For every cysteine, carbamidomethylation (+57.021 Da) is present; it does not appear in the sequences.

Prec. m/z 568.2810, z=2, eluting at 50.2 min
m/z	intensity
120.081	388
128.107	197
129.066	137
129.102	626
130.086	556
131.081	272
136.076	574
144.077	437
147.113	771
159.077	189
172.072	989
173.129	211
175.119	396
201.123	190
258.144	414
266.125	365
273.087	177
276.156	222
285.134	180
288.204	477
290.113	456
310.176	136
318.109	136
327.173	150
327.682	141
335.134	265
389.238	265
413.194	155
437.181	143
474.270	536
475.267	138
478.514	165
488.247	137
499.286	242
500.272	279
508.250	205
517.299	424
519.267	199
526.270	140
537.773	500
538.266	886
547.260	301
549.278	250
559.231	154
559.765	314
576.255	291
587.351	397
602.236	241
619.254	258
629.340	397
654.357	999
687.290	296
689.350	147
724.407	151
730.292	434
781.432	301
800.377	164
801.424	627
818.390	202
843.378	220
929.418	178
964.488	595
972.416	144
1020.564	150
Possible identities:
1) [Carbamyl]-QYFHQLEK (very strong, 99%)
Chemical formula: C52H74N14O15; Calculated monoisotopic mass: 1134.5458 Da; Intensity explained: 56%; Bond coverage: 7 of 7; Source protein: Leucine-rich PPR motif-containing protein, mitochondrial (LRPPRC, P42704); Residues: 606-613; Protein's organism: Homo sapiens
Marked peaks: 654.357 y5; 172.072 b1; 147.113 y1; 801.424 y6; 129.102 y1-H2O; 964.488 y7; 136.076 immonium Y; 130.086 y1-NH3; 144.077 a1; 730.292 b5-NH3; 517.299 y4; 258.144 y2-H2O; 120.081 immonium F; 266.125 int(HQ); 559.765 parent-NH3²⁺; 576.255 int(YFHQ); 500.272 y4-NH3; 335.134 b2; 389.238 y3; 499.286 y4-H2O; 602.236 b4-NH3; 276.156 y2; 843.378 b6-NH3; 508.250 int(HQLE); 285.134 int(FH); 413.194 int(FHQ); 972.416 b7-NH3; 327.682 y5²⁺; 318.109 b2-NH3

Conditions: Sample organism: Homo sapiens. Sample details: run type: fraction series; strain: HEK293; material: cells; dose: 25 µg peptide; fraction: 03. The digesting enzyme was trypsin. MS2 fragmentation method: HCD.